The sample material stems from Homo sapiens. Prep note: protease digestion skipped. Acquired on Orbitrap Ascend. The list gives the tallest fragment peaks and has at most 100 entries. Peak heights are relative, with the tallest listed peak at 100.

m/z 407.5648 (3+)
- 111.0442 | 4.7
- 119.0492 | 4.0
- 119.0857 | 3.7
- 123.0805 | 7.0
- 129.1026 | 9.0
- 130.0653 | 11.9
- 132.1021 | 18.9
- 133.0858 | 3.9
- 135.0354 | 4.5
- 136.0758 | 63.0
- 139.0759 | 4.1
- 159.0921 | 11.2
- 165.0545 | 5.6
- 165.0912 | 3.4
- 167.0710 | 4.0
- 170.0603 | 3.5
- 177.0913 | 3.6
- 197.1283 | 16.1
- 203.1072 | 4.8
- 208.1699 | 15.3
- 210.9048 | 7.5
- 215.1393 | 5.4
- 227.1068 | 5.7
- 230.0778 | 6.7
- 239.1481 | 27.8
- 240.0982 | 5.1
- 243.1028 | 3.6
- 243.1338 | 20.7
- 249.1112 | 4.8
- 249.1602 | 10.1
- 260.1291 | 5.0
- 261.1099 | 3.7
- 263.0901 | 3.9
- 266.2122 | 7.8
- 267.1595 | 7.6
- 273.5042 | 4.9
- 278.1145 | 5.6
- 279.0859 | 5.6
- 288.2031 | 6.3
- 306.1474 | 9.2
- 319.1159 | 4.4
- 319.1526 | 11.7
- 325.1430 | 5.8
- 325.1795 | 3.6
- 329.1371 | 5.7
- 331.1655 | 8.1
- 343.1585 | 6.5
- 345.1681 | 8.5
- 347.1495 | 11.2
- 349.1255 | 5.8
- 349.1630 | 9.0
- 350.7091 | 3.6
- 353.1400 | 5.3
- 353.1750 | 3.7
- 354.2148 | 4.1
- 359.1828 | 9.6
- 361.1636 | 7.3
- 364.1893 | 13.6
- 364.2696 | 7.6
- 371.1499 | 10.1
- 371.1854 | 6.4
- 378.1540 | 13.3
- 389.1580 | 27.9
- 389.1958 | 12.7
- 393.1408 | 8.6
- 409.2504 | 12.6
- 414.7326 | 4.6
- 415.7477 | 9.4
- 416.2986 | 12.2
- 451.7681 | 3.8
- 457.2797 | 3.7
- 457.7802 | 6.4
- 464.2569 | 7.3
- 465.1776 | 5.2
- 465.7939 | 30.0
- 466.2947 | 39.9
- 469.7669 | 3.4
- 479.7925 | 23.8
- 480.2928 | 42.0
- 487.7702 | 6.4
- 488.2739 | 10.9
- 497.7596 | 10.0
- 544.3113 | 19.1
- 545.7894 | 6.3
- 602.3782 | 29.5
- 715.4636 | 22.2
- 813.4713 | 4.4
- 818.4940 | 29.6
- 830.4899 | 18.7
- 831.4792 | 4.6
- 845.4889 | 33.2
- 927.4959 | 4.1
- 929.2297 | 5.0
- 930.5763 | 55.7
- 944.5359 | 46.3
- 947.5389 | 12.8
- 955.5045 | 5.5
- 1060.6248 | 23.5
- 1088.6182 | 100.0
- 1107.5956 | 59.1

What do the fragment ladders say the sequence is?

A precursor at m/z 407.5648 with charge 3+ means a neutral mass of 1219.673 Da.

Stepping through the y ions from the C-terminus, beginning from water plus a proton (19.018):
y1 132.1021: +113.0843 = L/I
y2 288.2031: +156.1010 = R
y3 416.2986: +128.0955 = K
y4 602.3782: +186.0796 = W
y5 715.4636: +113.0854 = L/I
y6 830.4899: +115.0263 = D
y7 944.5359: +114.0460 = N
y8 1107.5956: +163.0597 = Y
Between the last y ion and the whole peptide (MH+): 113.08 = L/I

Calculated mass 1219.671 Da; matched peptide LYNDLWKRL. The steps do not tell L from I, so the letters chosen there are not shown by the ladders.

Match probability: 99%
Peak assignments: 132.1021 [y1] | 288.2031 [y2] | 416.2986 [y3] | 602.3782 [y4] | 715.4636 [y5] | 830.4899 [y6] | 415.7477 [y6++] | 944.5359 [y7] | 1107.5956 [y8] | 464.2569 [y7-NH3++] | 545.7894 [y8-NH3++] | 249.1602 [a2] | 393.1408 [internal-YND] | 136.0758 [immonium Y] | 159.0921 [immonium W]